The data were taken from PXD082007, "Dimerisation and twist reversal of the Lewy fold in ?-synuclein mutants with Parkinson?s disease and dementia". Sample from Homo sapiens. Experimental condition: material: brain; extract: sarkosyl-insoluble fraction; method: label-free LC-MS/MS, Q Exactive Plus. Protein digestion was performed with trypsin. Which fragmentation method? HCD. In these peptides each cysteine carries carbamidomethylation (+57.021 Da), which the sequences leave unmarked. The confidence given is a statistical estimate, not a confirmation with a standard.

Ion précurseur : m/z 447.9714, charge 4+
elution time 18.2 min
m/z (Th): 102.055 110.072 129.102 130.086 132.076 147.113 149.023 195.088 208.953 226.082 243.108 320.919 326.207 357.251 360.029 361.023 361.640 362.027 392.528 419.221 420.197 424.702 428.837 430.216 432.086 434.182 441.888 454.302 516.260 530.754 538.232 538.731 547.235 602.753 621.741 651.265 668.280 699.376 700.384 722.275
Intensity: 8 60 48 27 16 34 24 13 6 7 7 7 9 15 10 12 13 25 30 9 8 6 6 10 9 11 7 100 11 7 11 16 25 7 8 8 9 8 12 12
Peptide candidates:
1) NQTRNPENHEDPPLK [high]
Elemental formula: C74H117N25O27 | Calculated mass: 1787.8551 Da | Bonds covered: 5 of 14 | Observed mass: 1787.856 Da | Stretches of unproven order: N1-Q2, T3-N5, P6-D11, P13-L14
Peak annotations: 147.11 is y1, 357.25 is y3, 454.30 is y4, 392.53 is y10 3+, 516.26 is y13 3+, 243.11 is b2, 668.28 is b11 2+, 129.10 is y1-H2O, 130.09 is y1-NH3, 530.75 is y9-H2O 2+, 226.08 is b2-NH3, 722.28 is internal PENHED, 102.06 is imm(E), 110.07 is imm(H)